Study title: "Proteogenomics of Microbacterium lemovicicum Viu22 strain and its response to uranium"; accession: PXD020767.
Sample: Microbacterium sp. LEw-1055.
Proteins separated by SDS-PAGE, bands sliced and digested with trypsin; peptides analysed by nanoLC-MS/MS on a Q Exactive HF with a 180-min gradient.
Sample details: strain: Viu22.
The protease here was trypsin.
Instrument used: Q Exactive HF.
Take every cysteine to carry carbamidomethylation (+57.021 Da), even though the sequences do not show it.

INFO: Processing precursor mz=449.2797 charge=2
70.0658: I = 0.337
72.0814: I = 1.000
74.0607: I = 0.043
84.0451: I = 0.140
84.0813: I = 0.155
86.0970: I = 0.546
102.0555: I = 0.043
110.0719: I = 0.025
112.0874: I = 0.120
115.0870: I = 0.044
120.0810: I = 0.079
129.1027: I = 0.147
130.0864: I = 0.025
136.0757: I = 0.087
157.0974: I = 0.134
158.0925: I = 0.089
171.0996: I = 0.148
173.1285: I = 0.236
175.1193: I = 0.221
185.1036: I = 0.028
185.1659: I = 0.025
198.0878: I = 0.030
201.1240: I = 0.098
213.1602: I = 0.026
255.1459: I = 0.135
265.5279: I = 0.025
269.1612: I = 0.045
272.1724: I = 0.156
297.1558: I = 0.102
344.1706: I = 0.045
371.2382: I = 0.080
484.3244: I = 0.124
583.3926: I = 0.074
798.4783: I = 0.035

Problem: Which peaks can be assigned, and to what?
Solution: y1 175.12, y2 272.17, y3 371.24, y4 484.32, y5 583.39, y8 798.48, b2 157.10, y1-NH3 158.09, y2-NH3 255.15, b4-H2O 297.16, a2 129.10, int(TV-CO) 173.13, int(VL-CO) 185.17, int(TV) 201.12, int(VL) 213.16, Imm-P 70.07, Imm-V 72.08, Imm-T 74.06, Imm-L/I 86.10, Imm-R-NH3 112.09

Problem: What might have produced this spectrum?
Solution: VGGTVLVPR 99%